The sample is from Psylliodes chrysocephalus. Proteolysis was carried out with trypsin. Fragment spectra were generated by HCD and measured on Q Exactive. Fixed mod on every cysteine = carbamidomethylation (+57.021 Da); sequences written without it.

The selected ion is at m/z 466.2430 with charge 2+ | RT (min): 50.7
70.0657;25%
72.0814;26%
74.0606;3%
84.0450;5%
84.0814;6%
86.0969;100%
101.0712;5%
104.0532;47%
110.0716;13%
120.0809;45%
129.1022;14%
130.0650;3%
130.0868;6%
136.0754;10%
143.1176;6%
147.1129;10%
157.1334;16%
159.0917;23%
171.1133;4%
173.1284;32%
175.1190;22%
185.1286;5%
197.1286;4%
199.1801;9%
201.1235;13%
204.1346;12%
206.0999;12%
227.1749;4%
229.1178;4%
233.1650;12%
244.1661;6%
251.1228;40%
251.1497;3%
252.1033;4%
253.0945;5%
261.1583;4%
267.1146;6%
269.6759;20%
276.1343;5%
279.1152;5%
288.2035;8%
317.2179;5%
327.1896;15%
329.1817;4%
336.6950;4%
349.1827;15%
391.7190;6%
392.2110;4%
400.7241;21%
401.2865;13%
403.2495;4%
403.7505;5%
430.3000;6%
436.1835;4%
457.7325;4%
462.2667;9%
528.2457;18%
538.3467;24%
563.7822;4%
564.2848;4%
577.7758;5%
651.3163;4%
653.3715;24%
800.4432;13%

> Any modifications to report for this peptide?
No modifications to list.

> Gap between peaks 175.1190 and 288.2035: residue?
The difference is 113.0845, which corresponds to leucine or isoleucine (L/I), residue mass 113.0841.

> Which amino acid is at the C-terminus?
R, arginine.

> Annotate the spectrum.
175.1190 y1; 288.2035 y2; 401.2865 y3; 538.3467 y4; 269.6759 y4^2; 653.3715 y5; 327.1896 y5^2; 800.4432 y6; 400.7241 y6^2; 279.1152 b2; 391.7190 y6-18^2; 392.2110 y6-17^2; 251.1228 a2; 457.7325 precursor-17^2; 199.1801 internal LI-28; 227.1749 internal LI; 251.1497 internal HL; 253.0945 internal DH; 86.0969 imm(L/I); 104.0532 imm(M); 110.0716 imm(H); 120.0809 imm(F)

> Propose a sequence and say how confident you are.
MFDHLIR (high, 99%)

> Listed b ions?
b2.

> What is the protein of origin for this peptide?
Peroxidase (PSYICH_LOCUS11006, A0A9P0GCZ4), residues 399 to 405.